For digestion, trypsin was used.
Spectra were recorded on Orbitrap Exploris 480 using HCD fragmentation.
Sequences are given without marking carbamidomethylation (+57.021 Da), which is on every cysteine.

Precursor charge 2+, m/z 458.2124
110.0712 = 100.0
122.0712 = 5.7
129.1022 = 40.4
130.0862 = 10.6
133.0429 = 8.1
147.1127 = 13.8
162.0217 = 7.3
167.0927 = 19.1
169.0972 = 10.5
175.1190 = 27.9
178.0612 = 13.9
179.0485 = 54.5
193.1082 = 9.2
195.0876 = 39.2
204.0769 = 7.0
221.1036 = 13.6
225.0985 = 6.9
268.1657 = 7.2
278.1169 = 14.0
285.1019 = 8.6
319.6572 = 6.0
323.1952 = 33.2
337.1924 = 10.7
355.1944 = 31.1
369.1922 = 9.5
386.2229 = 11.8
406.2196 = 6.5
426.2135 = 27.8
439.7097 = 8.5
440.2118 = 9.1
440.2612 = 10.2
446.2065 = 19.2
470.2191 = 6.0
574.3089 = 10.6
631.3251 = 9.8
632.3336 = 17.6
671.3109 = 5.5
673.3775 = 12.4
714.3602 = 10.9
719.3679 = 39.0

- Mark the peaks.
  imm. H: 110.07
imm. C(cam): 133.04
y1+: 179.05
b2-CH4SO+: 221.10
internal-PAV: 268.17
y2+: 278.12
b2+: 285.10
b6++: 319.66
b7++: 369.19
b4-CH4SO+: 406.22
parent-CH4SO++: 426.21
y4+: 446.21
b4+: 470.22
b6-CH4SO+: 574.31
y6+: 631.33
b7-CH4SO+: 673.38
y7-CH4SO+: 714.36
b7-H2O+: 719.37

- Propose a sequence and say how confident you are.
  HM(ox)GKPAVC
Confidence: near certain

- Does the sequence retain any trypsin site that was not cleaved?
  There are none.

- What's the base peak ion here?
  The peak at m/z 110.0712 is imm. H: the immonium ion of histidine.